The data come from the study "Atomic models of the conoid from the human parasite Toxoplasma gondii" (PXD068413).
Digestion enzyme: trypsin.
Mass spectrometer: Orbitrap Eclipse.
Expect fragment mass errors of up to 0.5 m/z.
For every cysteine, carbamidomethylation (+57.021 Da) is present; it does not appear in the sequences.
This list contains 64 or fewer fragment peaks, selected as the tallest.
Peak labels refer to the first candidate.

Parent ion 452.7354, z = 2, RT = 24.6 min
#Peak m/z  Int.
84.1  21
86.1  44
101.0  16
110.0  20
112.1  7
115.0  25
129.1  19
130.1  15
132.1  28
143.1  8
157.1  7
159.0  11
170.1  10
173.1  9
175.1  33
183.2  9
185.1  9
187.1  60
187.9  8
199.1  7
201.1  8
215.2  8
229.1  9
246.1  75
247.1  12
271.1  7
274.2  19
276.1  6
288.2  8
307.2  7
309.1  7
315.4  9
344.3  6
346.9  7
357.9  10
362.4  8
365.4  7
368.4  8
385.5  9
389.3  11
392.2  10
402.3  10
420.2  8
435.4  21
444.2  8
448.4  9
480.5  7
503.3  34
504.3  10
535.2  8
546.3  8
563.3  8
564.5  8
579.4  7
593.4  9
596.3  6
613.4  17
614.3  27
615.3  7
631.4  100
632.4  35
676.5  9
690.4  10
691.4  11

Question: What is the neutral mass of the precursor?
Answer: The value is 903.456 Da, the product of (m/z − 1.00728) and 2.

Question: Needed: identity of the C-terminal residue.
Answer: R = arginine.

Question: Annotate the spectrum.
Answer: 175.1 (y1), 288.2 (y2), 503.3 (y4), 631.4 (y5), 274.2 (b2), 157.1 (y1-H2O), 271.1 (y2-NH3), 613.4 (y5-H2O), 246.1 (a2), 402.3 (b3 or y3), 86.1 (imm L/I), 159.0 (imm W), 504.3 (y4 M+1), 632.4 (y5 M+1)

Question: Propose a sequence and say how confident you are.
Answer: SWQTNLR [fairly confident, 95%]

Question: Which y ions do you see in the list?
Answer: y1, y2, y4 and y5.

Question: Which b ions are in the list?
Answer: b2.

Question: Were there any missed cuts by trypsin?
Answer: No missed sites.

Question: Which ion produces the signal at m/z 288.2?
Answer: That's y2 at m/z 288.2, in other words the last 2 residues (LR), charge 1+.